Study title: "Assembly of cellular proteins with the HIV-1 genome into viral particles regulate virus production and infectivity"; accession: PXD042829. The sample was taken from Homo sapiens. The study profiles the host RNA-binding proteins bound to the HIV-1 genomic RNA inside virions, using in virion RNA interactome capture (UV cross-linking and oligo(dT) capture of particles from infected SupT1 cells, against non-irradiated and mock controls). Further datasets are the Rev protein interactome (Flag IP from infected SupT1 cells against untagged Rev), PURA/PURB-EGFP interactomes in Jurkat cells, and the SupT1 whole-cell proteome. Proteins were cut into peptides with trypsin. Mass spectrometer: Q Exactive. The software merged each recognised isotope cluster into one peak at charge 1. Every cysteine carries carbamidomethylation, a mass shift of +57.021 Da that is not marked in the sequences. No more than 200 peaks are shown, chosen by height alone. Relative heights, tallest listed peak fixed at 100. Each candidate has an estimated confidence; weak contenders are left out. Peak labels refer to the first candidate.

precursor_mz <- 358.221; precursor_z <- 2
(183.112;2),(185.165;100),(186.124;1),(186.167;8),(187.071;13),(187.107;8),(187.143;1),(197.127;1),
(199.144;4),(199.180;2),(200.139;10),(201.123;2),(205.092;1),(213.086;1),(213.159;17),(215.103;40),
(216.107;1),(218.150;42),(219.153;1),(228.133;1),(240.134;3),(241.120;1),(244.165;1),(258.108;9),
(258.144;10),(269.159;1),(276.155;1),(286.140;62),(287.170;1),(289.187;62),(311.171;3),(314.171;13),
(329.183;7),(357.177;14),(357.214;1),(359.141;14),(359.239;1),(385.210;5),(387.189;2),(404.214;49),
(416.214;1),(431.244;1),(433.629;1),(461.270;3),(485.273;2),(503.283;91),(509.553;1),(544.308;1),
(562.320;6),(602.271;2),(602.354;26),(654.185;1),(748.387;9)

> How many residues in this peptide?
The peptide is 7 residues long.

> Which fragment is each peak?
a2 (185.165), y5 (503.283), int. VDA (286.140), y3 (289.187), y4 (404.214), y2 (218.150), int. VD (215.103), y6 (602.354), b2 (213.159), int. VDAA (357.177), int. VVD (314.171), int. DA (187.071), y2-H2O (200.139), int. DAA (258.108), a2 isotope (186.167), int. VD-CO (187.107), int. VVDA (385.210), int. VV (199.144), y5-H2O (485.273), y2-NH3 (201.123), y4-NH3 (387.189), int. VD isotope (216.107), y2 isotope (219.153)

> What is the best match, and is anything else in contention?
LVVDAAK [near certain]

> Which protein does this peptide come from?
Arf-GAP with coiled-coil, ANK repeat and PH domain-containing protein 2 (ACAP2, Q15057), residues 227 to 233.